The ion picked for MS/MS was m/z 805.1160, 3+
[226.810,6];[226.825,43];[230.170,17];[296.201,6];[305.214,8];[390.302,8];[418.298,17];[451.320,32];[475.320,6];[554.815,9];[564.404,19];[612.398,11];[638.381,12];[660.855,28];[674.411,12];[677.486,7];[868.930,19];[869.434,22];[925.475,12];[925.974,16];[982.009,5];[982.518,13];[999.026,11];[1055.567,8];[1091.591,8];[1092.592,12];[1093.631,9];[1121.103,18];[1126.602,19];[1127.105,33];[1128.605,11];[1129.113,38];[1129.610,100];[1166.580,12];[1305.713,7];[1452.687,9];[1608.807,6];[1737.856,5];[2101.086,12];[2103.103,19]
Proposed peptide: (+304.21)-LGYWQRPDATDEIIK(+304.21)
Match confidence: confident, 99%
Modified residues: a TMTpro tag on the N-terminus and a TMTpro tag on K15 | Mass error: -1.5 ppm | Matched intensity: 37% | Cleavages seen: 8 of 14 | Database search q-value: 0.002 | Precursor neutral mass: 2412.326 Da | Specificity: one end was not made by the enzyme | Order not fixed by the main ion series: W4-R6, P7-D8, A9-E12
Marked peaks:
305.21  whole tag
390.30  a1
418.30  b1
451.32  y1
475.32  b2
554.82  b6++
564.40  y2
638.38  b3
660.86  b8++
677.49  y3
868.93  b12++
869.43  b12++ iso1
925.48  b13++
925.97  b13++ iso1
982.01  b14++
1091.59  b6-NH3
1093.63  y7
1305.71  y9

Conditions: Proteolytic enzyme: trypsin. Instrument used: Orbitrap Fusion Lumos.